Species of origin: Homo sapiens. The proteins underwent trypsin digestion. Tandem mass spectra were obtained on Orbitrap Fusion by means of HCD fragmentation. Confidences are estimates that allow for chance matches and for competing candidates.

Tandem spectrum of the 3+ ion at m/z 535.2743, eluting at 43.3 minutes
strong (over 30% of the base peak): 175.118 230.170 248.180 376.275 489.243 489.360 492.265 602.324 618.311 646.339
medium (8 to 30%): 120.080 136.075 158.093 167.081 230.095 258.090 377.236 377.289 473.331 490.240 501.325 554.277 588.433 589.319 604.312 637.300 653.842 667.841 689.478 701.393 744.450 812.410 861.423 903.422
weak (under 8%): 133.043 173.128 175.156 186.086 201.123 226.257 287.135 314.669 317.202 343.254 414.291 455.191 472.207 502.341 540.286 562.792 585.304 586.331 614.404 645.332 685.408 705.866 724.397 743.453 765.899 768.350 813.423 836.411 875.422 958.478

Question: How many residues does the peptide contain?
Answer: Residues: 12.

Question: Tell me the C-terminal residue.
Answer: Arginine (R)

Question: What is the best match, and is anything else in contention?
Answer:
#1 [TMT6plex]-FDPGPC[Carbamidomethyl]VLGQER, very high

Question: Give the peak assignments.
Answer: b4 (646.339) | b2 (492.265) | tag ion (230.170) | y5 (602.324) | y4 (489.243) | y1 (175.118) | y6 (701.393) | immonium F (120.080) | y7 (861.423) | y1-NH3 (158.093) | PC[Carbamidomethyl] internal (258.090) | b3 (589.319) | PC[Carbamidomethyl]-CO internal (230.095) | b6 (903.422) | b1 (377.236) | immonium C(cam) (133.043) | GQ internal (186.086) | y2-NH3 (287.135) | a6 (875.422) | y8 (958.478) | y5-NH3 (585.304)

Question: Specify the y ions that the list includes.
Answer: y1, y4, y5, y6, y7 and y8.

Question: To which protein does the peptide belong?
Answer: E3 ubiquitin-protein ligase TRIM11 (TRIM11, Q96F44), residues 325 to 336.

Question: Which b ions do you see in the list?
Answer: b1, b2, b3, b4 and b6.